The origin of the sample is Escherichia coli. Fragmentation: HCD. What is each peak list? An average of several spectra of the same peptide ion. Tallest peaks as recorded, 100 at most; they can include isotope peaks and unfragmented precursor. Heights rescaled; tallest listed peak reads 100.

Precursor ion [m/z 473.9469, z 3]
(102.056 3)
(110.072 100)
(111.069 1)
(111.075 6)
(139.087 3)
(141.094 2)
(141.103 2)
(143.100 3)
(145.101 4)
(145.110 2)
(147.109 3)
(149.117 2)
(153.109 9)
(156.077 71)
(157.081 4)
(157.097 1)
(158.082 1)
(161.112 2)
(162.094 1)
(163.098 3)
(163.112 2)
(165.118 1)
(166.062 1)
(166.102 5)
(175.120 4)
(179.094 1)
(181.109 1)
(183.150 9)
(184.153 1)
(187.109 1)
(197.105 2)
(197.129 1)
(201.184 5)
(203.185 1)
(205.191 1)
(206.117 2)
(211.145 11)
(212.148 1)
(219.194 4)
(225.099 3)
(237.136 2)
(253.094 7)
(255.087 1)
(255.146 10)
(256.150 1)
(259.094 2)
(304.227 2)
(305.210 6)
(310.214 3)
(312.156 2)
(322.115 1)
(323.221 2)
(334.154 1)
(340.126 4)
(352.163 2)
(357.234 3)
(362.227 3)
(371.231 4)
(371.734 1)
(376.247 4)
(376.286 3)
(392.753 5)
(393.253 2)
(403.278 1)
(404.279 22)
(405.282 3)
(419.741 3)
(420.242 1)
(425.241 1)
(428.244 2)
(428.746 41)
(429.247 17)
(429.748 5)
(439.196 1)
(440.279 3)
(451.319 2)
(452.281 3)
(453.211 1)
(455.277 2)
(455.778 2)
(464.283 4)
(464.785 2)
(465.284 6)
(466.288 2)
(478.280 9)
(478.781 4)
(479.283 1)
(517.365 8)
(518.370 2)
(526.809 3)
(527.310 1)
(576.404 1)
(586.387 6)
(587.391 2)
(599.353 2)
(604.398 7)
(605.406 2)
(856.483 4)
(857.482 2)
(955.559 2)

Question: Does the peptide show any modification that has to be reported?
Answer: Yes. What should be reported: an iTRAQ 8-plex tag on the N-terminus.

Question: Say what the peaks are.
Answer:
* 156.077 = y1
* 255.146 = y2
* 465.284 = y4
* 404.279 = b1
* 517.365 = b2
* 604.398 = b3
* 371.231 = b4^2
* 856.483 = b5
* 428.746 = b5^2
* 955.559 = b6
* 478.280 = b6^2
* 526.809 = b7^2
* 237.136 = y2-H2O
* 586.387 = b3-H2O
* 362.227 = b4-H2O^2
* 419.741 = b5-H2O^2
* 376.286 = a1
* 576.404 = a3
* 183.150 = internal-PL-CO
* 197.105 = internal-SH-CO
* 197.129 = internal-VP
* 211.145 = internal-PL
* 225.099 = internal-SH
* 253.094 = internal-HD
* 310.214 = internal-VPL
* 312.156 = internal-DVP
* 322.115 = internal-SHD-H2O
* 340.126 = internal-SHD
* 352.163 = internal-HDV
* 425.241 = internal-DVPL
* 439.196 = internal-SHDV
* 453.211 = internal-LSHD
* 110.072 = immonium H
* 305.210 = intact tag
* 111.075 = immonium H iso1
* 157.081 = y1 iso1
* 158.082 = y1 iso2
* 184.153 = internal-PL-CO iso1
* 212.148 = internal-PL iso1
* 256.150 = y2 iso1
* 371.734 = b4^2 iso1
* 405.282 = b1 iso1
* 420.242 = b5-H2O^2 iso1
* 429.247 = b5^2 iso1
* 429.748 = b5^2 iso2
* 466.288 = y4 iso1
* 478.781 = b6^2 iso1
* 479.283 = b6^2 iso2
* 518.370 = b2 iso1
* 527.310 = b7^2 iso1
* 587.391 = b3-H2O iso1
* 605.406 = b3 iso1
* 857.482 = b5 iso1

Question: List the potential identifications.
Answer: [+304.2054]-VLSHDVPLVH [99%]

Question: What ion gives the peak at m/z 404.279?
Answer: The peak at m/z 404.279 belongs to b1, i.e. the first residue (V), charge 1+.

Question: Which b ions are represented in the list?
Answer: b1, b2, b3, b4, b5, b6 and b7.

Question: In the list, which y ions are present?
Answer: y1, y2 and y4.

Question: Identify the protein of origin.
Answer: Fructoselysine 6-phosphate deglycase (frlB, P0AC00), residues 24 to 33.